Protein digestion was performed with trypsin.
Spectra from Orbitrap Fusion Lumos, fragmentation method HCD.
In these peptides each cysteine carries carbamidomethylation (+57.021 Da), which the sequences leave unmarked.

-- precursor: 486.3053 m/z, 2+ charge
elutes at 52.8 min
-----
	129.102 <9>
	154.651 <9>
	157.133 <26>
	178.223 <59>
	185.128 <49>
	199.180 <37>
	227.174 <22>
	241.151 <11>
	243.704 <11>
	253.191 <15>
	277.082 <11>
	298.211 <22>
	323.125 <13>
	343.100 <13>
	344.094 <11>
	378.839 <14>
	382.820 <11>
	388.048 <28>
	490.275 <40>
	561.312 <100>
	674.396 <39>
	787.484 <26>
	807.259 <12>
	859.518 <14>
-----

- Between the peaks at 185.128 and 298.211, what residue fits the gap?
  The residue mass of leucine or isoleucine (L/I) is 113.084, which matches the gap of 113.083.

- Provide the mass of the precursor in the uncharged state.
  A neutral mass of 970.596 Da follows from (m/z − 1.00728) × 2.

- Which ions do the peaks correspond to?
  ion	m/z
a2	157.13
b2	185.13
int(LL-CO)	199.18
int(LL)	227.17
b3	298.21
y4	490.28
y5	561.31
y6	674.40
y7	787.48

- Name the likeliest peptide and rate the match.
  LALLAAFPR - very strong

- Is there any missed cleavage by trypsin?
  No missed cleavages.

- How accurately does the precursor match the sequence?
  Referenced to the computed m/z of 486.3055, the error is -0.3 ppm.